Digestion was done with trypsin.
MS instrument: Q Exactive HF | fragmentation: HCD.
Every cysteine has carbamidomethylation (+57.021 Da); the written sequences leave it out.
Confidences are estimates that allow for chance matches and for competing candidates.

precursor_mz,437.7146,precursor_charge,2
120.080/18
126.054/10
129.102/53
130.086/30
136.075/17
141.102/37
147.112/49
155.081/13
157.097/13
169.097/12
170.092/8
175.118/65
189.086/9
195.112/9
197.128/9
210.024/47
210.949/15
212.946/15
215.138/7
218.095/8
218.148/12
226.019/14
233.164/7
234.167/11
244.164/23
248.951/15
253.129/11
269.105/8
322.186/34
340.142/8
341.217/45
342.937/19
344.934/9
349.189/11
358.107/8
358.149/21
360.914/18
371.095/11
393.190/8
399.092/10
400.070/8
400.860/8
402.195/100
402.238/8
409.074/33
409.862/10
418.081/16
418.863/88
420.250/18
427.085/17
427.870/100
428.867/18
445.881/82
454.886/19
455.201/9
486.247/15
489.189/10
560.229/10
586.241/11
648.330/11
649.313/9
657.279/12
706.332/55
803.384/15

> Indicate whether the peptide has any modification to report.
No modification to report.

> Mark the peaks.
147.11 → y1 +K
218.15 → y2 +A
349.19 → y3 +M
486.25 → y4 +H
649.31 → y5 +Y
706.33 → y6 +G
803.38 → y7 +P
402.20 → y7 2+
169.10 → b2 +AP
657.28 → b6
129.10 → y1-H2O
130.09 → y1-NH3
141.10 → a2
340.14 → int HMA
358.15 → int GYH
455.20 → int PGYH
489.19 → int GYHM
586.24 → int PGYHM
136.08 → Y immonium

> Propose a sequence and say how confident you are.
APGYHMAK, probability 99%

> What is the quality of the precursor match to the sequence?
Theory gives m/z 437.7156; the error is then -2.4 ppm.

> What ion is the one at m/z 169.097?
The identity of the m/z 169.097 peak is b2: the first 2 residues (AP), charge 1+.

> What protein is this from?
Glycogen phosphorylase, muscle form (Pygm, Q9WUB3), residues 611 to 618; it is shared, with other genes numbering 3.